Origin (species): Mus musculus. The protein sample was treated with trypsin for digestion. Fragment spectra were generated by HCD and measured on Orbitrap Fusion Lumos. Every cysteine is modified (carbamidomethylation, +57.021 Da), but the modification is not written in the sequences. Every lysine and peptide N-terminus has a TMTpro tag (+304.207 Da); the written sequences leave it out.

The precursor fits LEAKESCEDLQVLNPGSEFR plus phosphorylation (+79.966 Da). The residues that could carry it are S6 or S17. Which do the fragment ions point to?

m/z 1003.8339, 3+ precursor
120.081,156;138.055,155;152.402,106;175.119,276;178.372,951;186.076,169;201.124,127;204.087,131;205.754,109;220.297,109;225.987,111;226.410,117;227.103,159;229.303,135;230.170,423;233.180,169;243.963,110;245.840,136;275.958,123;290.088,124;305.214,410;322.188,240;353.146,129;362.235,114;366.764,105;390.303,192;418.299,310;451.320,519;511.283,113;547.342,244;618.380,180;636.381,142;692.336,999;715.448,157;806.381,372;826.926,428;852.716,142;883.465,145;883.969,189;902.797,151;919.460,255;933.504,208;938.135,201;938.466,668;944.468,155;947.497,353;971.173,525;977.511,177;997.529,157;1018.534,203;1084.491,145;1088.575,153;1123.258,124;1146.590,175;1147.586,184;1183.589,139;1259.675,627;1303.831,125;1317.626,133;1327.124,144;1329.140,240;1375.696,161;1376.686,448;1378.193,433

Localized to S6: LEAKES(ph)CEDLQVLNPGSEFR. The site that agrees with y6+ at 692.336, y7+ at 806.381 and y11+ at 1259.675 is S6 and not S17.

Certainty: almost certain, 99%
Fragment assignments:
* 692.34 = y6+
* 1259.68 = y11+
* 971.17 = precursor-H3PO4+++
* 826.93 = b9-H3PO4++
* 305.21 = intact tag
* 806.38 = y7+
* 947.50 = b11-H3PO4++
* 418.30 = b1+
* 175.12 = y1+
* 919.46 = y8+
* 547.34 = b2+
* 322.19 = y2+
* 1018.53 = y9+
* 390.30 = a1+
* 883.97 = b10-H3PO4++ 13C
* 1147.59 = y10+ 13C
* 618.38 = b3+
* 1146.59 = y10+
* 120.08 = immonium F
* 883.47 = b10-H3PO4++